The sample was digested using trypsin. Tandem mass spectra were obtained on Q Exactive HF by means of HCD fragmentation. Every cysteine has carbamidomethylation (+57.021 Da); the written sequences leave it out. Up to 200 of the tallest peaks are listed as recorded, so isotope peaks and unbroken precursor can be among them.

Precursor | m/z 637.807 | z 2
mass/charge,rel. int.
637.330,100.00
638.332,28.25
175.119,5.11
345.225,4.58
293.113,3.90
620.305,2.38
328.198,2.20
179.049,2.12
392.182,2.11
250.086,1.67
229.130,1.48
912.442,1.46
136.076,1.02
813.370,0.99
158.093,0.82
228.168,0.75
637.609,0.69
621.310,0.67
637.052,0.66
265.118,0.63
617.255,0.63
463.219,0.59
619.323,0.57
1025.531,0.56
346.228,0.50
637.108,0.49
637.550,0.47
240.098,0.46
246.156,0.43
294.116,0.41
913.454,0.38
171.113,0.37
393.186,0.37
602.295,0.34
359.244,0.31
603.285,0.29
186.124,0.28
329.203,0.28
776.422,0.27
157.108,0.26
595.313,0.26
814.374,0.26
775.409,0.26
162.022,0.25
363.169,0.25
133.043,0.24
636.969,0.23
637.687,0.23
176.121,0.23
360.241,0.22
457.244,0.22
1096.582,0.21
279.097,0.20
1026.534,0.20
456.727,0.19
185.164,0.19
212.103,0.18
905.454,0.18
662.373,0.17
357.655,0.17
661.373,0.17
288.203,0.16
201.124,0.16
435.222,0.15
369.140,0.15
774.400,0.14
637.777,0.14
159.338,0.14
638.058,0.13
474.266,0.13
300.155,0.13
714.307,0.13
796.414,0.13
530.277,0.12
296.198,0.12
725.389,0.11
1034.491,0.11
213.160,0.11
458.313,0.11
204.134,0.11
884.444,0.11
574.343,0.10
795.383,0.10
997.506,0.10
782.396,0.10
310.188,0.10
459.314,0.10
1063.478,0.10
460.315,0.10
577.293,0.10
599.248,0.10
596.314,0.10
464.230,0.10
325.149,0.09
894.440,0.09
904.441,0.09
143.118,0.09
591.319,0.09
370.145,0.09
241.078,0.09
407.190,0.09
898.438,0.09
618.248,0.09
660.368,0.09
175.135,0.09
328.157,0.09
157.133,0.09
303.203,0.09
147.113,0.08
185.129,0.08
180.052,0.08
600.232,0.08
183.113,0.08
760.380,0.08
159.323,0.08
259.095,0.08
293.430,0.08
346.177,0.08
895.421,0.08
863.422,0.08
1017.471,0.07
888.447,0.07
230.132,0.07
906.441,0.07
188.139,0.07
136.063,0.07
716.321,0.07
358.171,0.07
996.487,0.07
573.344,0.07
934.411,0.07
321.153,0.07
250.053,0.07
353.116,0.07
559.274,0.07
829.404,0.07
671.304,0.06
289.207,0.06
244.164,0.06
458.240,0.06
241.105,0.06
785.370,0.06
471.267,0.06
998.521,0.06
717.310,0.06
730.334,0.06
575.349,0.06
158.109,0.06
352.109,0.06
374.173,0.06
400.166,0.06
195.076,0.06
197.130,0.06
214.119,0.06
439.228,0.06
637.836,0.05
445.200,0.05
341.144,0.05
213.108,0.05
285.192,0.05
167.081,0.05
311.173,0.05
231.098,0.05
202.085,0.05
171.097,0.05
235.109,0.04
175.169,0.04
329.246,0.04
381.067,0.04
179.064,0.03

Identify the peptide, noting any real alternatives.
KNDSGDPVVIAC
Probability correct: 0.99

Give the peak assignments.
133.043 [imm C(cam)], 179.049 [y1], 180.052 [y1 isotope], 250.086 [y2], 341.144 [b3-NH3], 357.655 [b7++], 358.171 [b3], 363.169 [y3], 407.190 [b8++], 445.200 [b4], 456.727 [b9++], 599.248 [b6-H2O], 600.232 [b6-NH3], 617.255 [b6], 714.307 [b7], 813.370 [b8], 814.374 [b8 isotope], 884.444 [a9], 894.440 [b9-H2O], 895.421 [b9-NH3], 912.442 [b9], 1025.531 [b10], 1026.534 [b10 isotope]